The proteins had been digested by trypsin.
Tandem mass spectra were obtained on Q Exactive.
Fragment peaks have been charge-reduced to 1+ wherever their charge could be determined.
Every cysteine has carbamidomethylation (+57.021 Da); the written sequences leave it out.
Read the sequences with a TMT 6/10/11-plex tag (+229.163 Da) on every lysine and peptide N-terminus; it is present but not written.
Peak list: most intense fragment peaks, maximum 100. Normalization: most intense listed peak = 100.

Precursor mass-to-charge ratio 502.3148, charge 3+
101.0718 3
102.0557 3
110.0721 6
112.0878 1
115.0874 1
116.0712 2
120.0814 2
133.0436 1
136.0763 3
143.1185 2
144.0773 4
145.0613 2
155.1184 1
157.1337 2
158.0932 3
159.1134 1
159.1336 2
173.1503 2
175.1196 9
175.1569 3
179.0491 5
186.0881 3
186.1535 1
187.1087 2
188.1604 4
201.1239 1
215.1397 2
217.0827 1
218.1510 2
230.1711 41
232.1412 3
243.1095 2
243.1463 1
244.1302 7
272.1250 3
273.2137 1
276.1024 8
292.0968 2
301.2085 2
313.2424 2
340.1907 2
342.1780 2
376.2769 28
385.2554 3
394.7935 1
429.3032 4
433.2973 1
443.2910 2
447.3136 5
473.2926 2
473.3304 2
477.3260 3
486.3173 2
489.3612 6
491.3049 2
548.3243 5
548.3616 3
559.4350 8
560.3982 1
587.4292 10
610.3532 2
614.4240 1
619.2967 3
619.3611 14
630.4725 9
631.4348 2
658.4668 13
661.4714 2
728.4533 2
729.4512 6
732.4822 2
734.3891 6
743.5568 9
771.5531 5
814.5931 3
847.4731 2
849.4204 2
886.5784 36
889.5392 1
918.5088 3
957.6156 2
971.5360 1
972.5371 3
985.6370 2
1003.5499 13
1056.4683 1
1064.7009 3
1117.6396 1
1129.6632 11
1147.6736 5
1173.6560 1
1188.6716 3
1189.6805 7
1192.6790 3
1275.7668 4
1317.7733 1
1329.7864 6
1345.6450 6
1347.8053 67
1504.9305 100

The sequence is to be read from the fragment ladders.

The precursor at m/z 502.3148, charge 3+, has a neutral mass of 1503.923 Da.

y series read C-terminus first; origin at water plus a proton (19.018):
y1 376.2769: +357.2591 = K(+229.16)
y2 491.3049: +115.0280 = D
y3 548.3243: +57.0194 = G
y4 619.3611: +71.0368 = A
y5 734.3891: +115.0280 = D
y6 847.4731: +113.0840 = L/I
y7 918.5088: +71.0357 = A
Gap between the last y ion and the whole peptide (MH+): 586.42 = K(+229.16) with the terminal +229.16

b series, reading in from the N-terminus, initial value a proton (1.007):
b1 587.4292: +586.4219 = K(+229.16) with the terminal +229.16
b2 658.4668: +71.0376 = A
b3 771.5531: +113.0863 = L/I
b4 886.5784: +115.0253 = D
b5 957.6156: +71.0372 = A
b7 1129.6632: +172.0476 = perhaps D + G (order unknown)
The whole peptide (MH+ - H2O) lies 357.26 above the last b ion, matching K(+229.16)

The matched peptide is KAIDAGDK, calculated mass 1503.923 Da. These steps cannot tell L from I.

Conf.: 0.99
Peak labels:
230.17 → whole tag
376.28 → y1
473.29 → y2-H2O
491.30 → y2
548.32 → y3
559.44 → a1
587.43 → b1
619.36 → y4
630.47 → a2
658.47 → b2
734.39 → y5
743.56 → a3
771.55 → b3
847.47 → y6
886.58 → b4
918.51 → y7
957.62 → b5
1129.66 → b7
1504.93 → parent